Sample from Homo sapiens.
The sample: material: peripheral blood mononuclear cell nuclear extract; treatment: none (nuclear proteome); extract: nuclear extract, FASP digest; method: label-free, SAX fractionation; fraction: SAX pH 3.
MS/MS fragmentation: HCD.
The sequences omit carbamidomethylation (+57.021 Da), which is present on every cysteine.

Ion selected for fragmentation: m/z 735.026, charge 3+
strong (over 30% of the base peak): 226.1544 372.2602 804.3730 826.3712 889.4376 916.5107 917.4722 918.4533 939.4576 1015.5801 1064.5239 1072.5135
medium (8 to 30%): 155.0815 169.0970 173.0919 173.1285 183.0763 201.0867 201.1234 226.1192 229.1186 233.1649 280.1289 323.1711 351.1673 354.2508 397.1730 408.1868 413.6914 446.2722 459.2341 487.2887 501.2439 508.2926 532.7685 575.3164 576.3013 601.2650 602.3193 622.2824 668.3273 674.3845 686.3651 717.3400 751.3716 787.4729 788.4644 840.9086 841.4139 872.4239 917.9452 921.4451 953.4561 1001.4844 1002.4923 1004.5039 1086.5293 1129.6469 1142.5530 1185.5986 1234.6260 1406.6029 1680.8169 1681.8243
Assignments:
y3 +PKK: 372.2602
y4 +D: 487.2887
y5 +D: 602.3193
y6 +D: 717.3400
y7 +S: 804.3730
y8 +L: 917.4722
y8²⁺: 459.2341
y9 +F: 1064.5239
y9²⁺: 532.7685
y11 +GL: 1234.6260
y15: 1680.8169
y15²⁺: 840.9086
y16²⁺ +P: 889.4376
y17²⁺ +G: 917.9452
y18²⁺ +A: 953.4561
y19³⁺ +P: 668.3273
b2 +EA: 201.0867
y3-H2O: 354.2508
b2-H2O: 183.0763
b3-H2O: 280.1289
b4-H2O: 351.1673
b5-H2O: 408.1868
a2: 173.0919
int. GP: 155.0815
int. AP: 169.0970
int. PAG: 226.1192
int. PK: 226.1544
int. PAGP: 323.1711
int. PPSD: 397.1730
int. PPSDFG: 601.2650
y15²⁺ M+1: 841.4139
y15 M+1: 1681.8243
Sequence: EAPAGPPSDFGLFLSDDDPKK
Confidence in the match: 99%
Elemental formula: C99H147N23O34; Monoisotopic mass: 2202.0481 Da; Share of listed intensity explained: 53%; Bonds covered: 13 of 20; From protein: Talin-1 (TLN1, Q9Y490); Position in protein: 38-58; Observed mass: 2202.056 Da; Residues whose order the peaks leave open: E1-A2, P7-F10, G11-L12, P19-K21
Probable second peptide in the scan: SLKEEVGEEAIVELVENGKK, charge 3, m/z 734.06; its peaks: b2 201.1234, y4 446.2722, y5 575.3164, y6 674.3845, y8 916.5107, b9 1001.4844, y9 1015.5801, b10 1072.5135, b11 1185.5986